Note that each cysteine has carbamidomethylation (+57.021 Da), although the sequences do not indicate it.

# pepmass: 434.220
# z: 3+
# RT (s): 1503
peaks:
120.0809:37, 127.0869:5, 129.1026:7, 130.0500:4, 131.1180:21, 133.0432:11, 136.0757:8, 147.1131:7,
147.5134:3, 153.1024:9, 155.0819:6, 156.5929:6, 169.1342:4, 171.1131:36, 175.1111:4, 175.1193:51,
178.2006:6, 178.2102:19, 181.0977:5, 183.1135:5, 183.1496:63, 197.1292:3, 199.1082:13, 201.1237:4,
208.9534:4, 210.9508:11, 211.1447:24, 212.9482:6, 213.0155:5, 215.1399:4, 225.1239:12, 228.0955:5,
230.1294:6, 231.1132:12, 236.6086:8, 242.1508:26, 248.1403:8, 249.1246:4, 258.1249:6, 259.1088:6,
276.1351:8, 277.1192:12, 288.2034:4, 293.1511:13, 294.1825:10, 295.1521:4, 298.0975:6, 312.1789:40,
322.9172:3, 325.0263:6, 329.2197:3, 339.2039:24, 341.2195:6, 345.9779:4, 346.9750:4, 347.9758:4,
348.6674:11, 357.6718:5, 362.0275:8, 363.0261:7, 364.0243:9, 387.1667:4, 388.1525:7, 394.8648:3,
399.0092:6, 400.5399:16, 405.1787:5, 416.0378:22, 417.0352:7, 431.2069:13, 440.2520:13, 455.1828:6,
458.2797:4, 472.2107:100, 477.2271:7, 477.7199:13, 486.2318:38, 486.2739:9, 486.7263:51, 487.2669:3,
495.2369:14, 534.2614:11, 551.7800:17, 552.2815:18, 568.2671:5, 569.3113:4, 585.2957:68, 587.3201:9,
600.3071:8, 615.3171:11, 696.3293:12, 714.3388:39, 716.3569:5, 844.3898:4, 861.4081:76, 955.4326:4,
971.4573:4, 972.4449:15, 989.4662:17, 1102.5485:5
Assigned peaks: 120.0809: imm. F, 133.0432: imm. C(cam), 156.5929: y2 2+, 171.1131: a2, 175.1193: y1, 181.0977: b2-H2O, 183.1496: internal PL-CO, 199.1082: b2, 211.1447: internal PL, 228.0955: y3-NH3 2+, 236.6086: y3 2+, 242.1508: internal LQ, 248.1403: internal QF-CO, 249.1246: internal FE-CO, 259.1088: internal FE-H2O, 276.1351: internal QF, 277.1192: internal FE, 293.1511: y4 2+, 294.1825: b3-H2O, 295.1521: y2-NH3, 298.0975: internal CH, 312.1789: y2, 339.2039: internal PLQ, 348.6674: y5-H2O 2+, 357.6718: y5 2+, 387.1667: internal QFE-H2O, 400.5399: y9 3+, 405.1787: internal QFE, 431.2069: y6 2+, 440.2520: b4, 455.1828: y3-NH3, 472.2107: y3, 486.2318: y7-H2O 2+, 486.2739: internal PLQF, 486.7263: y7-NH3 2+, 495.2369: y7 2+, 551.7800: y8 2+, 552.2815: y8 2+ iso1, 568.2671: y4-NH3, 569.3113: b5-H2O, 585.2957: y4, 587.3201: b5, 600.3071: y9 2+, 615.3171: internal PLQFE, 696.3293: y5-H2O, 714.3388: y5, 716.3569: b6, 861.4081: y6, 972.4449: b8-NH3, 1102.5485: y8
Rank 1: TPLQFELCHR, probability 99%
Modifications: only the fixed ones
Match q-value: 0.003
From protein: Histone-lysine N-methyltransferase SETD5 (SETD5, Q9C0A6)
Location: 903-912
Observed mass: 1299.638 Da
Peptide ends: one end was not made by the enzyme
Residues the ladder does not order: none

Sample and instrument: Taxon: Homo sapiens. Sample details: material: cells; genotype: overexpression of Flag-tagged SETD5 and OGT; treatment: Thiamet-G (OGA inhibitor); extract: anti-FLAG immunoprecipitation, SETD5 gel band in-gel tryptic digest. Proteolysis: trypsin. The spectra come from Orbitrap Fusion Lumos, and fragmentation was by HCD.